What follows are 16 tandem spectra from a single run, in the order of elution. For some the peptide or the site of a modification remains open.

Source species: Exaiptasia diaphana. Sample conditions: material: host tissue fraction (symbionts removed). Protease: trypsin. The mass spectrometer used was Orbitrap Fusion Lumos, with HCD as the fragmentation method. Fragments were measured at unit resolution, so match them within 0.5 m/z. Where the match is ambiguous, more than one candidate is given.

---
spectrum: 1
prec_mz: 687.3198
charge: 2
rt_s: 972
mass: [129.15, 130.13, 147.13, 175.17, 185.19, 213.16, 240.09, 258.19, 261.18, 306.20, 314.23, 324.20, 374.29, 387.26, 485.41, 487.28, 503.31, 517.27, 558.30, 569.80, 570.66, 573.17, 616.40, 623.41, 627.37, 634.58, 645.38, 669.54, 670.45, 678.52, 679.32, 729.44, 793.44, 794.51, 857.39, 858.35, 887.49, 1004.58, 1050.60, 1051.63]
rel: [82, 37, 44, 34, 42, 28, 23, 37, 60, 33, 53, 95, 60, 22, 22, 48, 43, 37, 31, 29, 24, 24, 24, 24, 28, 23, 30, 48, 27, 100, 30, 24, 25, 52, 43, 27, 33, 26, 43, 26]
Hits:
- [Carbamidomethyl]-EHYASPDIQEK, 35%
- EH[Carbamidomethyl]YASPDIQEK, 25%
- E[Carbamidomethyl]HYASPDIQEK, 15%
Assigned peaks under the best match: 678.52 -> p-H2O++, 324.20 -> b2, 129.15 -> y1-H2O, 487.28 -> b3, 147.13 -> y1, 857.39 -> b7, 1050.60 -> y9, 517.27 -> y4, 306.20 -> b2-H2O, 887.49 -> y8, 558.30 -> b4, 645.38 -> b5, 627.37 -> b5-H2O, 858.35 -> b7 M+1, 1051.63 -> y9 M+1, 729.44 -> y6, 387.26 -> y3-NH3

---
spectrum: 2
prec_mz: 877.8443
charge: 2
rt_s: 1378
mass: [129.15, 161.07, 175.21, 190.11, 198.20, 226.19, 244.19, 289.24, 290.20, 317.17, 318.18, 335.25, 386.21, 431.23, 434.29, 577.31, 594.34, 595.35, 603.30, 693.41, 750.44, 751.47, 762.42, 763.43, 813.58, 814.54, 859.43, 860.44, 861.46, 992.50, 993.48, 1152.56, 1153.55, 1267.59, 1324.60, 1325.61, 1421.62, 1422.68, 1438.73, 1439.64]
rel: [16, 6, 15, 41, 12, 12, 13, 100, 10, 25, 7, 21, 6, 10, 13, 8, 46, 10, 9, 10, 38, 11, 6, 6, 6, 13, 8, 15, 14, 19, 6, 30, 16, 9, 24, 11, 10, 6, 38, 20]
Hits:
- [Carbamidomethyl]-C[Carbamidomethyl]VNGDC[Carbamidomethyl]NQGVC[Carbamidomethyl]VC[Carbamidomethyl]R, 65%
Assigned peaks: 289.24 -> a2, 594.34 -> y4, 190.11 -> a1, 750.44 -> y6, 1438.73 -> y12, 1152.56 -> y9, 317.17 -> b2, 1324.60 -> y11, 335.25 -> y2, 1439.64 -> y12 M+1, 992.50 -> y8, 1153.55 -> y9 M+1, 860.44 -> b7-NH3 or y7-H2O, 175.21 -> y1, 434.29 -> y3, 1325.61 -> y11 M+1, 751.47 -> y6 M+1, 1421.62 -> y12-NH3, 431.23 -> b3, 595.35 -> y4 M+1, 693.41 -> y5, 603.30 -> b5, 1267.59 -> y10, 859.43 -> b7-H2O, 577.31 -> y4-NH3, 763.43 -> b6, 993.48 -> y8 M+1, 1422.68 -> y12-NH3 M+1

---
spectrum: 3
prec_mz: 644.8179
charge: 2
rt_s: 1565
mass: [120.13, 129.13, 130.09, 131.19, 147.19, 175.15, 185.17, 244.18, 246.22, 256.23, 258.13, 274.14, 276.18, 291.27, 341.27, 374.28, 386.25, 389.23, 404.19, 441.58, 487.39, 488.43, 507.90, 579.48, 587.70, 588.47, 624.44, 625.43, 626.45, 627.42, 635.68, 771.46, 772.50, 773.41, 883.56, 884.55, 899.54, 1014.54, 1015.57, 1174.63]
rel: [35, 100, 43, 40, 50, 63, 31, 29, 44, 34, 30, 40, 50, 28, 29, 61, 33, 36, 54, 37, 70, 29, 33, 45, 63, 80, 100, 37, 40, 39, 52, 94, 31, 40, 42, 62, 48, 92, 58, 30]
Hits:
- IC[Carbamidomethyl]DQFHIQAR via the M+1 peak, 99%
Modifications: carbamidomethylation on C2
Molecular formula: C55H86N18O16S
Order not fixed by the main ion series: Q8-A9
Assigned peaks: 624.44 -> y5, 771.46 -> y6, 1014.54 -> y8, 487.39 -> y4, 175.15 -> y1, 374.28 -> y3, 1015.57 -> y8 M+1, 635.68 -> p-H2O++, 899.54 -> y7, 246.22 -> y2 or a2, 274.14 -> b2, 625.43 -> y5 M+1, 389.23 -> b3, 120.13 -> imm F, 256.23 -> b2-H2O, 386.25 -> y6++, 507.90 -> y8++, 772.50 -> y6 M+1, 1174.63 -> y9, 488.43 -> y4 M+1

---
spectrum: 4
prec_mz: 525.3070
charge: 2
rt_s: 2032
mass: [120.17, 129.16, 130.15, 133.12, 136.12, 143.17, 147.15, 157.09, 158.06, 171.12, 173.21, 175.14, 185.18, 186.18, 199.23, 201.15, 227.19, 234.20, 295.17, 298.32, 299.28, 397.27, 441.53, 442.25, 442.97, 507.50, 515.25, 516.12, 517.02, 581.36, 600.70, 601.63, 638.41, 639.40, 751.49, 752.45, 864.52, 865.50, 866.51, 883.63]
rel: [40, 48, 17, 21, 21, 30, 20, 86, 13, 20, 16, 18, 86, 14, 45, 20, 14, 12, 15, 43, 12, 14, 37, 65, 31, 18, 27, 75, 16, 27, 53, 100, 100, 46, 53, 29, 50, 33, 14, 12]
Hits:
- AILIGPSYSK via the M+1 peak, 99%
Modifications: none
Molecular formula: C49H81N11O14
Order not fixed by the main ion series: A1-I2, P6-S7
Assigned peaks: 638.41 -> y6, 185.18 -> b2, 157.09 -> a2, 516.12 -> p-H2O++, 751.49 -> y7, 864.52 -> y8, 129.16 -> y1-H2O, 639.40 -> y6 M+1, 298.32 -> b3, 865.50 -> y8 M+1, 752.45 -> y7 M+1, 581.36 -> y5, 136.12 -> imm Y, 147.15 -> y1, 397.27 -> y3, 234.20 -> y2

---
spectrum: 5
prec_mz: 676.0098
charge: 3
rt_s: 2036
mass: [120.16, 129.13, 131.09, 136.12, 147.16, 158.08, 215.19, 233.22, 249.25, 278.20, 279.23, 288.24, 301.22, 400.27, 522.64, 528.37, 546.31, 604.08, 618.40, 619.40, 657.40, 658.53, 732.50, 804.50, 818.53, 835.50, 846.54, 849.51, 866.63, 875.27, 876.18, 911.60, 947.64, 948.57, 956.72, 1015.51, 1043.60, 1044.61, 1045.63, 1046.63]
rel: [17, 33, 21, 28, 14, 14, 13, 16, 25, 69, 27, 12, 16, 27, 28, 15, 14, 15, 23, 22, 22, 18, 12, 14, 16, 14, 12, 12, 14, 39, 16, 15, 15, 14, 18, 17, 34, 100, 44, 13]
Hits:
- LYLRPPNGVDNEEQPAGR via the M+1 peak, 99%
Modifications: none
Molecular formula: C87H137N27O29
Order not fixed by the main ion series: P5-G8, D10-E12, P15-R18
Assigned peaks: 875.27 -> y16++, 136.12 -> imm Y, 400.27 -> y4, 249.25 -> a2, 657.40 -> y6, 956.72 -> y17++, 1015.51 -> y9, 818.53 -> y15++, 911.60 -> b8, 528.37 -> y5, 947.64 -> y17-H2O++, 804.50 -> b14-H2O++, 158.08 -> y1-NH3, 546.31 -> b4, 215.19 -> y2-NH3

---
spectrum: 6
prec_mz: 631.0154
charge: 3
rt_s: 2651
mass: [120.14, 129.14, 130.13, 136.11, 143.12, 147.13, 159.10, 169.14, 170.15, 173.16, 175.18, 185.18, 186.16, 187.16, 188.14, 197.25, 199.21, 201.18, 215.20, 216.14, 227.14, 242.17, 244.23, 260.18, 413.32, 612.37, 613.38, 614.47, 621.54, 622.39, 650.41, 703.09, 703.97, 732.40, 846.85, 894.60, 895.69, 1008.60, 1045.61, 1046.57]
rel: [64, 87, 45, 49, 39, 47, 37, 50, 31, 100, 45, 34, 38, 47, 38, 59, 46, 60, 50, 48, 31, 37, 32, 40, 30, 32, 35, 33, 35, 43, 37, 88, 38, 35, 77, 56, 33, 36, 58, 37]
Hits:
- ITASLPVEANPDSHVVLK via the M+1 peak, 90%
Modifications: none
Molecular formula: C84H140N22O27
Order not fixed by the main ion series: I1-T2, A3-L5, P6-A9, P11-V16
Assigned peaks: 703.09 -> y13++, 129.14 -> y1-H2O, 894.60 -> y8, 215.20 -> b2, 187.16 -> a2, 147.13 -> y1, 260.18 -> y2, 242.17 -> y2-H2O, 1008.60 -> y9, 895.69 -> y8 M+1

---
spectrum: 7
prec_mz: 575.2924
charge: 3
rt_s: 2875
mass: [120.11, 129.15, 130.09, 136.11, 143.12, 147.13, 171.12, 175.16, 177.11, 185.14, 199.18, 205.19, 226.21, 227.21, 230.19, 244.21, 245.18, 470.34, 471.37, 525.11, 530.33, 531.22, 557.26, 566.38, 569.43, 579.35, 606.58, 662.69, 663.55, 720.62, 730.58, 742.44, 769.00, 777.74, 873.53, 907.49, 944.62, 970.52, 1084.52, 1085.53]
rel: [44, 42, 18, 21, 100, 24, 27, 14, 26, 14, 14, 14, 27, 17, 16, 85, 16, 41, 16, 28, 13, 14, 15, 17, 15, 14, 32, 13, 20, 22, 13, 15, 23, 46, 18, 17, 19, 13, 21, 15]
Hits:
- GLNDLYGH[Carbamidomethyl]DLVPEPK, 65%
- GLNDLYGHD[Carbamidomethyl]LVPEPK, 5%
Assigned peaks under the best match: 143.12 -> a2, 244.21 -> y2, 777.74 -> y13++, 129.15 -> y1-H2O, 470.34 -> y4, 606.58 -> y10++, 525.11 -> y9++, 171.12 -> b2, 226.21 -> y2-H2O, 147.13 -> y1, 720.62 -> y12++, 136.11 -> imm Y, 471.37 -> y4 M+1, 662.69 -> y11++

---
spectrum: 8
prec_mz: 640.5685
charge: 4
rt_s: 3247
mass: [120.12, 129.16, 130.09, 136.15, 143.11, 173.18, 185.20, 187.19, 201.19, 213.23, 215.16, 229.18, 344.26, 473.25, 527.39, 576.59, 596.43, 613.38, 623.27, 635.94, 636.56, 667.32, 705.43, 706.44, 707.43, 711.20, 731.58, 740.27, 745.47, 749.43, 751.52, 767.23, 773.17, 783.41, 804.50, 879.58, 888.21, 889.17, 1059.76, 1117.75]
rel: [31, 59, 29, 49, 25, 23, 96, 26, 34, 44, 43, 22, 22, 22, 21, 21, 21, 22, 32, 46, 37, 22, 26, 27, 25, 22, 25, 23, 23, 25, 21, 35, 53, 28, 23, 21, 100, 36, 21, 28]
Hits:
- LVLDDEVPKVDEASDEVEDKWK via the M+1 peak, 90%
Modifications: none
Molecular formula: C112H176N26O42
Order not fixed by the main ion series: L1-V2, L3-D4, D5-V7, P8-E16, E18-K22
Assigned peaks: 888.21 -> y15++, 185.20 -> a2, 129.16 -> y1-H2O, 635.94 -> p-H2O++++, 213.23 -> b2, 705.43 -> y5, 804.50 -> y6, 667.32 -> b6-H2O, 1059.76 -> y18++

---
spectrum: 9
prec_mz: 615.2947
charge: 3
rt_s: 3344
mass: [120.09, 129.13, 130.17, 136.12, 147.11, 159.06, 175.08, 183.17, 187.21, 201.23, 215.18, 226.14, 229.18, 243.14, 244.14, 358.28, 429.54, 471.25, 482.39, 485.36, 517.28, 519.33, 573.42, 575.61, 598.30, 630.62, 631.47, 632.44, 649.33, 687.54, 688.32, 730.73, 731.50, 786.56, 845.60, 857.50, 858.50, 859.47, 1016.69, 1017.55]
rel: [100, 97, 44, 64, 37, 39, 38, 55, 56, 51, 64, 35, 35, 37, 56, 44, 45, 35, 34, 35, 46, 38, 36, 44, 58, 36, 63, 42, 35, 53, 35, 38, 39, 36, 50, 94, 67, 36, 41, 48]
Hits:
- C[Pyro-carbamidomethyl]VDLLDKC[Carbamidomethyl]PEYAHLK, 75%
Assigned peaks: 129.13 -> y1-H2O, 857.50 -> y7, 858.50 -> y7 M+1, 215.18 -> a2, 136.12 -> imm Y, 631.47 -> y5, 687.54 -> y11++, 1017.55 -> y8, 429.54 -> y7++, 358.28 -> b3, 243.14 -> b2, 147.11 -> y1, 573.42 -> y9++, 471.25 -> b4

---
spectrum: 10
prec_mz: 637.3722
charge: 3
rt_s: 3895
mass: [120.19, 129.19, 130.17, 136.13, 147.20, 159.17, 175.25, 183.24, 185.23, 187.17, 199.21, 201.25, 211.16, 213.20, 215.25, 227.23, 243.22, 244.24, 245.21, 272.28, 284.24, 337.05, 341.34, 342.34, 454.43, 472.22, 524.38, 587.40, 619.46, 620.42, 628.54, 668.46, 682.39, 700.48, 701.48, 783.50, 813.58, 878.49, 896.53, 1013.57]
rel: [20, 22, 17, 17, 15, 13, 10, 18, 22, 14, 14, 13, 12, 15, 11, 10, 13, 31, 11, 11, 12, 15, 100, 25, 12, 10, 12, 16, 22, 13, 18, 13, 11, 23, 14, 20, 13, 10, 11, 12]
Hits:
- VSKGNTLLEALDTIIPPK via the M+1 peak, 99%
Modifications: none
Molecular formula: C86H149N21O27
Order not fixed by the main ion series: V1-S2, K3-T6, E9-A10
Assigned peaks: 341.34 -> y3, 244.24 -> y2, 700.48 -> b7, 129.19 -> y1-H2O, 783.50 -> y7, 587.40 -> b6, 147.20 -> y1, 187.17 -> b2, 159.17 -> a2, 668.46 -> y6, 813.58 -> b8, 454.43 -> y4, 284.24 -> y5++, 1013.57 -> b10, 896.53 -> y8, 682.39 -> b7-H2O, 227.23 -> y2-NH3

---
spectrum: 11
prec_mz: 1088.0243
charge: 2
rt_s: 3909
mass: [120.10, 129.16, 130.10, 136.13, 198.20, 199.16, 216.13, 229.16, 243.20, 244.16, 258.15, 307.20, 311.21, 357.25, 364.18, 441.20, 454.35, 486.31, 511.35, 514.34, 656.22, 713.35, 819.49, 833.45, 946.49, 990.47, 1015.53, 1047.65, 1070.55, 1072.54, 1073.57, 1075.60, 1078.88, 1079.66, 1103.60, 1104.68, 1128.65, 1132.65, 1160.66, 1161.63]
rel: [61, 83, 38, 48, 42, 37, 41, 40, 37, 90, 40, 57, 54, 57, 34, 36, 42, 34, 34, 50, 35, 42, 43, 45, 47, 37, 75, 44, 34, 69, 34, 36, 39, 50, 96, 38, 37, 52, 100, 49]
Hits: no peptide assigned

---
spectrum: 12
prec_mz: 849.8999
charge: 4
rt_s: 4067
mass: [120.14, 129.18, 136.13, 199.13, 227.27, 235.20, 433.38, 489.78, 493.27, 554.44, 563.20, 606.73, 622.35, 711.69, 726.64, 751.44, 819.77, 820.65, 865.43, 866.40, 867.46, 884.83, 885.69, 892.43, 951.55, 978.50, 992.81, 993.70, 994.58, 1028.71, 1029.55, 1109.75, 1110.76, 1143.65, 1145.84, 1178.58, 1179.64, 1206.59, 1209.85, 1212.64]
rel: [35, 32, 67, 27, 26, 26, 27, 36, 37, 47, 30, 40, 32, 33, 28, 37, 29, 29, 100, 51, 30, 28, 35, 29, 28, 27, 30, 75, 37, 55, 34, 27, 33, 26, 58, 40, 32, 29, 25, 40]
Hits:
- H[Carbamidomethyl]QAVEENIEAYASEIQALHSQVDTLGDEDK, 20%
- [Carbamidomethyl]-HQAVEENIEAYASEIQALHSQVDTLGDEDK, 15%
Assigned peaks under the best match: 865.43 -> b7, 136.13 -> imm Y, 1145.84 -> y21++, 1028.71 -> y19++, 866.40 -> b7 M+1, 554.44 -> b9++, 1178.58 -> b10, 751.44 -> b6, 493.27 -> b4, 489.78 -> b8++, 622.35 -> b5, 1179.64 -> b10 M+1, 129.18 -> y1-H2O, 992.81 -> y18++, 563.20 -> y5, 1206.59 -> y11, 892.43 -> y8, 819.77 -> y15-H2O++ or y15-NH3++, 884.83 -> y16++, 978.50 -> b8, 433.38 -> b7++, 1209.85 -> y22++

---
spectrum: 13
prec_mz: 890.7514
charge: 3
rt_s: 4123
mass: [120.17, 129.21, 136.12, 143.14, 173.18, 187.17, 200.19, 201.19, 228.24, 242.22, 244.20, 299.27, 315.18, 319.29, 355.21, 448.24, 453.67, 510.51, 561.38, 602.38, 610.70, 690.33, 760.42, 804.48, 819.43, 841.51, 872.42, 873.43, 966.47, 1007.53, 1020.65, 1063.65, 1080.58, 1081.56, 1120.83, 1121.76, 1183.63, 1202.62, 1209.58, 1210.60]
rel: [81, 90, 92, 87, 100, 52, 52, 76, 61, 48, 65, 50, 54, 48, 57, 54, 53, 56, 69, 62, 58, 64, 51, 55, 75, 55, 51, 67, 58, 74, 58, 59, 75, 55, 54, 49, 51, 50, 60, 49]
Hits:
- LKNLE[Carbamidomethyl]ADYDTLQENFEELEDGK, 20%
- LKNLEAD[Carbamidomethyl]YDTLQENFEELEDGK, 15%
- [Carbamidomethyl]-LKNLEADYDTLQENFEELEDGK, 5%
Assigned peaks under the best match: 136.12 -> imm Y, 120.17 -> imm F, 1080.58 -> y9, 819.43 -> y7, 561.38 -> y5, 690.33 -> y6, 1209.58 -> y10, 966.47 -> y8, 1081.56 -> y9 M+1, 841.51 -> b7, 448.24 -> y4, 1202.62 -> b10-H2O, 1210.60 -> y10 M+1, 319.29 -> y3, 242.22 -> b2

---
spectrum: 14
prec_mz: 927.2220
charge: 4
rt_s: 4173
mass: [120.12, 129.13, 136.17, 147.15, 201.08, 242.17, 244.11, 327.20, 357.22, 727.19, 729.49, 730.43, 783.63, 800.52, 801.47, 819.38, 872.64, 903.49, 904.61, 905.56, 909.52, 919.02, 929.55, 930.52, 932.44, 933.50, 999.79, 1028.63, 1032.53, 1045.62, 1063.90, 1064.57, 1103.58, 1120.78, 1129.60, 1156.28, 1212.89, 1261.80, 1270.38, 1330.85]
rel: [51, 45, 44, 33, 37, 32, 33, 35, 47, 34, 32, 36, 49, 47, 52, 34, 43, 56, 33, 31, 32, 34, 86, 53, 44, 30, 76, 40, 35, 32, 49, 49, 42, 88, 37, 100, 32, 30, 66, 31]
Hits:
- DSKQC[Carbamidomethyl]EALLGQQELFLSKEENGATVEAVQELIK via the M+1 peak, 85%
Modifications: carbamidomethylation on C5
Molecular formula: C159H262N42O57S
Order not fixed by the main ion series: D1-A7, G10-A23, V28-I32
Assigned peaks: 929.55 -> y8, 930.52 -> y8 M+1, 120.12 -> imm F, 800.52 -> y7, 129.13 -> y1-H2O, 932.44 -> b8, 1028.63 -> y9, 1129.60 -> y10, 819.38 -> b7, 147.15 -> y1, 729.49 -> y6, 1045.62 -> b9, 242.17 -> y2-H2O, 1330.85 -> y24++, 933.50 -> b8 M+1

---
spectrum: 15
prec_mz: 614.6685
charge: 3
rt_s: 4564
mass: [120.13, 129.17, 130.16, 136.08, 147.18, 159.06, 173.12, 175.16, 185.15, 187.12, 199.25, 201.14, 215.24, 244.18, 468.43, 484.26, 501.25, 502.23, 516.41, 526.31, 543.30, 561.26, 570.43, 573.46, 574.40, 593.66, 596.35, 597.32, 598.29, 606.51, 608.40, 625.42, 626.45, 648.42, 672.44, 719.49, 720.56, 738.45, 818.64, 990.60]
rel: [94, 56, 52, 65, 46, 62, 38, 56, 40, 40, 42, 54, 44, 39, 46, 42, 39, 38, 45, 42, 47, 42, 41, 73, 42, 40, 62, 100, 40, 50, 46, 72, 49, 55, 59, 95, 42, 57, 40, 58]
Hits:
- IEDPVAIIDGVASETLAK via the M+1 peak, 90%
Modifications: none
Molecular formula: C81H137N19O29
Order not fixed by the main ion series: I1-A6, E14-A17
Assigned peaks: 597.32 -> b12++, 719.49 -> y7, 625.42 -> b6, 990.60 -> y10, 738.45 -> b7, 129.17 -> y1-H2O, 648.42 -> y6, 147.18 -> y1, 215.24 -> a2, 484.26 -> b9++, 720.56 -> y7 M+1, 561.26 -> y5, 818.64 -> y8

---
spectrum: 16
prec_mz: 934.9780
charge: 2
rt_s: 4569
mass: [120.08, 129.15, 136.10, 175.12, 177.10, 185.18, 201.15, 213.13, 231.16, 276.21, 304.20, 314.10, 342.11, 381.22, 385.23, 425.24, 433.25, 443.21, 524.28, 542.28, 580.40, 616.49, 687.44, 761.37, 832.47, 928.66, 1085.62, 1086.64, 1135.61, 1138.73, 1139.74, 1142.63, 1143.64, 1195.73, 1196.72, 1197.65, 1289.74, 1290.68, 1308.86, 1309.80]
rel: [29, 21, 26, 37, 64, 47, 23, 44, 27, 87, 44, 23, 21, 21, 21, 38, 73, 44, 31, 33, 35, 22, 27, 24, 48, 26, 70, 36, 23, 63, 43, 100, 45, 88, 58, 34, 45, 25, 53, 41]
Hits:
- [Carbamidomethyl]-FVEFFGPGVASLSIADR, 75%
Assigned peaks: 1142.63 -> y12, 1195.73 -> b11, 276.21 -> a2, 433.25 -> b3, 1085.62 -> y11, 177.10 -> a1, 1196.72 -> b11 M+1, 832.47 -> y8, 1143.64 -> y12 M+1, 1289.74 -> y13, 304.20 -> b2, 175.12 -> y1, 1086.64 -> y11 M+1, 580.40 -> b4, 120.08 -> imm F, 761.37 -> y7